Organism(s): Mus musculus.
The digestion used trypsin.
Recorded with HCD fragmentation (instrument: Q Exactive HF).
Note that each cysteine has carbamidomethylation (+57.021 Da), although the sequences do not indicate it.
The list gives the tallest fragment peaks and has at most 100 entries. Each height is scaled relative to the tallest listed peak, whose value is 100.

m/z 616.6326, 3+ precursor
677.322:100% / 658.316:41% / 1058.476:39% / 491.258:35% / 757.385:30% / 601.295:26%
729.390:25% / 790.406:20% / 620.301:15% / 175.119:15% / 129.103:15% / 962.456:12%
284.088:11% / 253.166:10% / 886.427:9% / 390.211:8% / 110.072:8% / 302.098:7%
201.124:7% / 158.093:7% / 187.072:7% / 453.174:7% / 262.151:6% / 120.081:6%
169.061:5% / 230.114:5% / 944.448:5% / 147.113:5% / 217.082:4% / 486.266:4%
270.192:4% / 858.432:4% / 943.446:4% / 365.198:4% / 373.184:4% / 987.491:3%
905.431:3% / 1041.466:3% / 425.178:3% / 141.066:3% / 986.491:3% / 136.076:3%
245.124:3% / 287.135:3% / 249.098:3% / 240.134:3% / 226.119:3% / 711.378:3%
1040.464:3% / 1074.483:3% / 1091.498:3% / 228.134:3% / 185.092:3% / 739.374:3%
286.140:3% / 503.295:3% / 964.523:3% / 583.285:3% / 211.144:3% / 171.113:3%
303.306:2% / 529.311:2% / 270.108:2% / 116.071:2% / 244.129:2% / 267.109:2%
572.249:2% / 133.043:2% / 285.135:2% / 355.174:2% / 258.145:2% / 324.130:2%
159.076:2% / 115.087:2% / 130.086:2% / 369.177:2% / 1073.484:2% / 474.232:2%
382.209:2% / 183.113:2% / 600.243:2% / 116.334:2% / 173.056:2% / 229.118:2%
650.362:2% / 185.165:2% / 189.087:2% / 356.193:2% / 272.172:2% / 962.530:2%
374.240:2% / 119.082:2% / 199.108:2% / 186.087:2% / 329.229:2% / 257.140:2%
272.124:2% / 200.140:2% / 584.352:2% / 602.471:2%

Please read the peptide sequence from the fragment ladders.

The precursor, m/z 616.6326 with charge state 3+, has neutral mass 1846.876 Da.

Reading the y ions from the C-terminus, with water plus a proton (19.018) as the start:
y1 175.119: +156.101 = R
y2 262.151: +87.032 = S
y3 390.211: +128.060 = Q
y4 491.258: +101.047 = T
y5 620.301: +129.043 = E
y6 677.322: +57.021 = G
y7 790.406: +113.084 = L/I
y8 905.431: +115.025 = D
y9 962.456: +57.025 = G
y10 1091.498: +129.042 = E
Step from the last y ion to MH+: 756.39 = a gap (residues unknown)

b series, N-terminal residue first, counted from a proton (1.007):
b2 270.192: +269.185 = a gap consistent with L/I + R
b4 486.266: +216.074 = a gap consistent with D + T, or E + S
b5 601.295: +115.029 = D
b6 658.316: +57.021 = G
b7 757.385: +99.069 = V
b8 886.427: +129.042 = E
b9 943.446: +57.019 = G
b10 1058.476: +115.030 = D

These singly charged ions give only part of the sequence: <gap 269.185><gap 216.074>DGVEGDLGETQSR. Leu and Ile weigh the same, so both are written L.

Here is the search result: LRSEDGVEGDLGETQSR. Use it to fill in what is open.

269.185 Da is LR, whose residues add up to 269.185.
216.074 Da is SE, whose residues add up to 216.075.
The peptide's calculated mass is 1846.866 Da.

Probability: 99%
Annotation:
y(1)-NH3	158.09
int EG-CO	159.08
int EG-H2O	169.06
int LG	171.11
int DG	173.06
y(1)	175.12
int EG	187.07
int SE-CO	189.09
int VE-CO	201.12
int SE	217.08
int VE	229.12
int TQ	230.11
y(2)-NH3	245.12
b(2)-NH3	253.17
y(2)	262.15
b(2)	270.19
int DGV	272.12
int EDG-H2O	284.09
int GVE	286.14
int EDG	302.10
a(3)	329.23
y(3)-NH3	373.18
y(3)	390.21
y(4)-NH3	474.23
b(4)	486.27
y(4)	491.26
b(5)-H2O	583.29
b(5)	601.30
y(5)	620.30
b(6)	658.32
y(6)	677.32
a(7)	729.39
b(7)-H2O	739.37
b(7)	757.39
y(7)	790.41
a(8)	858.43
b(8)	886.43
y(8)	905.43
b(9)	943.45
y(9)-H2O	944.45
y(9)	962.46
b(10)-H2O	1040.46
b(10)-H2O 13C	1041.47
b(10)	1058.48
y(10)-H2O	1073.48
y(10)-H2O 13C	1074.48
y(10)	1091.50